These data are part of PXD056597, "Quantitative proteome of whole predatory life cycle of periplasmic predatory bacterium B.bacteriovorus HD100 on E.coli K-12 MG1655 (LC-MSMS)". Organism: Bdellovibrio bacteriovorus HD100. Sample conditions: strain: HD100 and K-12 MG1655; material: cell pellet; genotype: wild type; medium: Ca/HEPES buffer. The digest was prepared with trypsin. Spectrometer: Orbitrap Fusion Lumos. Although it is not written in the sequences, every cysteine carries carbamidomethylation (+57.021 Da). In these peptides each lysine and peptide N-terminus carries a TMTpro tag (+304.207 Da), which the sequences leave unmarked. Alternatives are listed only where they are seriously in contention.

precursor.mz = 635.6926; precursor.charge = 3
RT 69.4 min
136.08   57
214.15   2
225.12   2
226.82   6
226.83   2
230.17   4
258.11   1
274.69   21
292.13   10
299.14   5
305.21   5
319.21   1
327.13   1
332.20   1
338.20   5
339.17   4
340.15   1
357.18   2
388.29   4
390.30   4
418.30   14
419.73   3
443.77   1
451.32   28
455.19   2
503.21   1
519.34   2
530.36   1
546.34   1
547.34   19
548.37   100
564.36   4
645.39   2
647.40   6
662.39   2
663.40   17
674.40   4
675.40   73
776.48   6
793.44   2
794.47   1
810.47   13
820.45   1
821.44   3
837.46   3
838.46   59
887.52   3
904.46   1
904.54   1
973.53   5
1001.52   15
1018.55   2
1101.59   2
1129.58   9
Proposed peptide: LEQYYQIDPK
Reliability: very high
Modified residues: only the fixed ones
Theoretical neutral mass: 1904.0541 Da
Cleavages seen: 9 of 9
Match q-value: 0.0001
From protein: Dys protein (dys, Q6MKN9)
Protein's organism: Bdellovibrio bacteriovorus
Measured neutral mass: 1904.056 Da
Order not fixed by the main ion series: none
Marked peaks:
y2 548.37
b3 675.40
b4 838.46
Imm-Y 136.08
y1 451.32
y2++ 274.69
b2 547.34
y3 663.40
b5 1001.52
b1 418.30
a4 810.47
int(QY) 292.13
b6 1129.58
y4 776.48
a3 647.40
int(YY-CO) 299.14
tag ion 305.21
a5 973.53
a1 390.30
b4-NH3 821.44
y5-NH3 887.52
y3-H2O 645.39
int(QID) 357.18
a6 1101.59
a2 519.34
int(QYY) 455.19
int(EQ) 258.11
int(YY) 327.13
y3++ 332.20
y5 904.54
y2-H2O 530.36
y5-H2O++ 443.77
b4-H2O 820.45